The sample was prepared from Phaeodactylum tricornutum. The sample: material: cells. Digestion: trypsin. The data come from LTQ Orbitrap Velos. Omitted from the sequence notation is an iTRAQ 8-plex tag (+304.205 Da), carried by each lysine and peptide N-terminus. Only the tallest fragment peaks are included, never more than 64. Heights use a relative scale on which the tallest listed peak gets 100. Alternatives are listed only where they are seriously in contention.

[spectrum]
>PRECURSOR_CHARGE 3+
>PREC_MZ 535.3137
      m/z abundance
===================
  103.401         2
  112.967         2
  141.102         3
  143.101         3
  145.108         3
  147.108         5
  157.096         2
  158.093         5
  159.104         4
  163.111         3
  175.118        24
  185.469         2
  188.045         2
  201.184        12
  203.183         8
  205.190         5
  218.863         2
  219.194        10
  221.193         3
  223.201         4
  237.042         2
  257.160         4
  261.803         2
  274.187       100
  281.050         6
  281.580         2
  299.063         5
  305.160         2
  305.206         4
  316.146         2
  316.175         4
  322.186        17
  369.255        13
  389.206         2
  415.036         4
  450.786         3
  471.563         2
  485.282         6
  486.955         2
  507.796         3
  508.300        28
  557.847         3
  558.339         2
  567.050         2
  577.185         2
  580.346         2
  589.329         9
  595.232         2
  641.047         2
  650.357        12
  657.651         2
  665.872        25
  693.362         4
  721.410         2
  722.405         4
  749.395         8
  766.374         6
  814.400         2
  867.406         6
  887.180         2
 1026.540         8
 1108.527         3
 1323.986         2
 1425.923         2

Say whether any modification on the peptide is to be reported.
No modification to report.

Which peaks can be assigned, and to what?
m/z 175.12: y1
m/z 274.19: y2
m/z 389.21: y3
m/z 589.33: y5
m/z 867.41: y7
m/z 369.26: b1(2+)
m/z 450.79: b2(2+)
m/z 508.30: b3(2+)
m/z 557.85: b4(2+)
m/z 665.87: b6(2+)
m/z 158.09: y1-17
m/z 257.16: y2-17
m/z 316.15: int. DVT

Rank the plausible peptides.
KYDVTDVR
Certainty: almost certain

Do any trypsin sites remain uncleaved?
Uncut after K1; total 1.

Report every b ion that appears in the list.
b1, b2, b3, b4 and b6.